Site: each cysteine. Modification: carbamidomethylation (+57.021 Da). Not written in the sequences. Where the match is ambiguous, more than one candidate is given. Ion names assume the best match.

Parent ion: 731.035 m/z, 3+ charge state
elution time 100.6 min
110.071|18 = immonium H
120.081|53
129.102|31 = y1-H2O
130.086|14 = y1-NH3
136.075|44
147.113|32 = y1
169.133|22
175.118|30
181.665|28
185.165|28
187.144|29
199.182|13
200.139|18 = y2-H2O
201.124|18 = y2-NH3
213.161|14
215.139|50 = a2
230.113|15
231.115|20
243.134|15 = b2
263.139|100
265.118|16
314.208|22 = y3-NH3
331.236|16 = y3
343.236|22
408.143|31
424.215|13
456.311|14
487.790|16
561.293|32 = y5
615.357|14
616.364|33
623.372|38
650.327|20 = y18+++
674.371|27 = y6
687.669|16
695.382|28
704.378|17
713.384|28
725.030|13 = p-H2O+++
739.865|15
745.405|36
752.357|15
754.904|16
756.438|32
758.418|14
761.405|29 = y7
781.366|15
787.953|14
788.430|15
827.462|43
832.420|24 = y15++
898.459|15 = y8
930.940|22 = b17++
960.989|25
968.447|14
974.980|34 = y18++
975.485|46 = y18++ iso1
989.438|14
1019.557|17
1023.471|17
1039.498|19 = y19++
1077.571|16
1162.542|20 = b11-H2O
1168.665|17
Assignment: LEDGLDHLEGTLHSLDDLAK, fairly high
Modifications: none; Matched intensity: 34%; Backbone bonds with an ion: 9 of 19; Protein: ATPase (Rv1444c, O06815); Location: 63-82; Protein's organism: Mycobacterium tuberculosis; Residues whose order the peaks leave open: D3-L5, D6-L12, L18-A19

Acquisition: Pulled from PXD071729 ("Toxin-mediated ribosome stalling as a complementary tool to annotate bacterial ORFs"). In terms of species, the sample is from Mycobacterium tuberculosis H37Rv. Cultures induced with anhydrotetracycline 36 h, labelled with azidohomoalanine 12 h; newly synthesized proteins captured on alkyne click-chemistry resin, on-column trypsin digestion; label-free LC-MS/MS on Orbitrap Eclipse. Digested with trypsin. Data were collected on Orbitrap Eclipse.